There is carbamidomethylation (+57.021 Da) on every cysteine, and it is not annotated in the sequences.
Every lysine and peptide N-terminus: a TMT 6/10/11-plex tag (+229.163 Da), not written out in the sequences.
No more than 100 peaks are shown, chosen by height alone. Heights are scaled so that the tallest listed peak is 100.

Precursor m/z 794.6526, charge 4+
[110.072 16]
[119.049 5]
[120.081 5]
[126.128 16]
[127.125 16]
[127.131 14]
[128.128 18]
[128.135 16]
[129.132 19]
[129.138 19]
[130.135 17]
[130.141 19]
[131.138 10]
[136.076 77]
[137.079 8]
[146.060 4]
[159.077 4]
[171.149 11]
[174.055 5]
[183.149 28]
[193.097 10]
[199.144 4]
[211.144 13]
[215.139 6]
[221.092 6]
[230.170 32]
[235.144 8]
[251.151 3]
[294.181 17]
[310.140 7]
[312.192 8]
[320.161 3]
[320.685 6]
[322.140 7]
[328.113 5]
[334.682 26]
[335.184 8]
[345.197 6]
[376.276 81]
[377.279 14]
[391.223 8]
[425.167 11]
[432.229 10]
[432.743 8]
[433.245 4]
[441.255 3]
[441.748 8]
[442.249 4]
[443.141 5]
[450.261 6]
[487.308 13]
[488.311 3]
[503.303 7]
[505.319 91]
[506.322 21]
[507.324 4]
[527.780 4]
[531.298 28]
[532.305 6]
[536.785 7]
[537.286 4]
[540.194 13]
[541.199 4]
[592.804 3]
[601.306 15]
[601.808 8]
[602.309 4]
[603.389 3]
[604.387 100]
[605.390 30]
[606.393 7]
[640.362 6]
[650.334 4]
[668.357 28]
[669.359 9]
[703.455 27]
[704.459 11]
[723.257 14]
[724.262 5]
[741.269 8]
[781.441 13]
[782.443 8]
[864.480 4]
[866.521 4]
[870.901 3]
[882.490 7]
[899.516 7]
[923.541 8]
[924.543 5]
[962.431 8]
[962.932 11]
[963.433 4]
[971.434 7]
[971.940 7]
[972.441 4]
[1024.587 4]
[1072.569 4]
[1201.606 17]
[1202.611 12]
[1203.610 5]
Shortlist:
1. DSVHLTW[Trp->Kynurenin]EPPDDDGGSPLTGYVVEK	90%
PTMs: oxidation to kynurenine on W7
Explained intensity: 93%
Backbone bonds with an ion: 17 of 24
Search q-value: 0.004
Protein: Titin (Ttn, A2ASS6)
Organism: Mus musculus
Precursor neutral mass: 3174.581 Da
Residues the ladder does not order: P9-D13, G14-S16, P17-L18
Peak labels: 376.28 (y1+); 505.32 (y2+); 604.39 (y3+); 703.46 (y4+); 866.52 (y5+); 923.54 (y6+); 1024.59 (y7+); 345.20 (b1+); 432.23 (b2+); 531.30 (b3+); 668.36 (b4+); 334.68 (b4++); 781.44 (b5+); 391.22 (b5++); 882.49 (b6+); 441.75 (b6++); 1072.57 (b7+); 536.79 (b7++); 1201.61 (b8+); 601.31 (b8++); 870.90 (b13++); 971.43 (b16++); 487.31 (y2-H2O+); 294.18 (y3-NH3++); 864.48 (b6-H2O+); 432.74 (b6-H2O++); 527.78 (b7-H2O++); 962.43 (b16-H2O++); 503.30 (a3+); 640.36 (a4+); 159.08 (internal-TG); 171.15 (internal-VV-CO); 183.15 (internal-PL-CO); 193.10 (internal-GY-CO); 199.14 (internal-VV); 211.14 (internal-PL); 215.14 (internal-LT); 221.09 (internal-GY); 251.15 (internal-HL); 310.14 (internal-PPD); 312.19 (internal-PLT); 320.16 (internal-GYV); 322.14 (internal-TGY); 328.11 (internal-PDD); 425.17 (internal-PPDD); 443.14 (internal-PDDD); 540.19 (internal-PPDDD); 110.07 (H immonium); 136.08 (Y immonium); 230.17 (cleaved tag); 126.13 (reporter); 127.13 (reporter); 127.13 (reporter); 128.13 (reporter); 128.14 (reporter); 129.13 (reporter); 129.14 (reporter); 130.14 (reporter); 130.14 (reporter); 131.14 (reporter); 137.08 (Y immonium isotope); 335.18 (b4++ isotope); 377.28 (y1+ isotope); 433.25 (b6-H2O++ isotope); 442.25 (b6++ isotope); 488.31 (y2-H2O+ isotope); 506.32 (y2+ isotope); 507.32 (y2+ 2nd isotope); 532.31 (b3+ isotope); 537.29 (b7++ isotope); 541.20 (internal-PPDDD isotope); 601.81 (b8++ isotope); 602.31 (b8++ 2nd isotope); 605.39 (y3+ isotope); 606.39 (y3+ 2nd isotope); 669.36 (b4+ isotope); 704.46 (y4+ isotope); 782.44 (b5+ isotope); 924.54 (y6+ isotope); 962.93 (b16-H2O++ isotope); 963.43 (b16-H2O++ 2nd isotope); 971.94 (b16++ isotope); 972.44 (b16++ 2nd isotope); 1202.61 (b8+ isotope); 1203.61 (b8+ 2nd isotope)

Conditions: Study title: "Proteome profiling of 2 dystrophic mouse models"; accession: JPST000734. Origin (species): Mus musculus. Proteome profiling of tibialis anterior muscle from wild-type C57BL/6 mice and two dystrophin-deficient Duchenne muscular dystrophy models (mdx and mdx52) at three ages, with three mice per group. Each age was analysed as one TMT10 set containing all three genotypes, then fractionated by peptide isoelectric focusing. Proteolysis was carried out with trypsin. Instrument: Q Exactive (fragmentation by HCD).